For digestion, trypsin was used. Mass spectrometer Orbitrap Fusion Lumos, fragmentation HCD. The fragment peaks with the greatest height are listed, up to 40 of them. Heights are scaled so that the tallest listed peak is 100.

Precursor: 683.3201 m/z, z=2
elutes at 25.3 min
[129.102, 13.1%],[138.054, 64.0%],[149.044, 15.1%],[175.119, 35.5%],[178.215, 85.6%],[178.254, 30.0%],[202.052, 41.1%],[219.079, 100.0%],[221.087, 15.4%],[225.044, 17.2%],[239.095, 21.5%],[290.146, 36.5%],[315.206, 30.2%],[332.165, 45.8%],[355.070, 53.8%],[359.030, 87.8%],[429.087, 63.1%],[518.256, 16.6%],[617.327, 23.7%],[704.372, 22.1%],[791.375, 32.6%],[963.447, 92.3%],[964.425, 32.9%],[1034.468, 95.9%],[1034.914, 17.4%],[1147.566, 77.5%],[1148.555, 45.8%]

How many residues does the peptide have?
13 residues long.

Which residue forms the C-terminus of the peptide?
The residue is arginine (R).

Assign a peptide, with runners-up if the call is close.
AM[Oxidation]IAGDSSVLDDR (firm)

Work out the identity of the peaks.
  175.119 y1
  290.146 y2
  518.256 y4
  617.327 y5
  963.447 y9
  1034.468 y10
  1147.566 y11
  219.079 b2
  332.165 b3

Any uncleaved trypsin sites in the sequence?
Missed cleavages: none.

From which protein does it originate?
C-phycocyanin beta chain (cpcB, Q1XDB0, Pyropia yezoensis), residues 96 to 108; it is shared, with other genes numbering 2.

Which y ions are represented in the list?
y1, y2, y4, y5, y9, y10 and y11.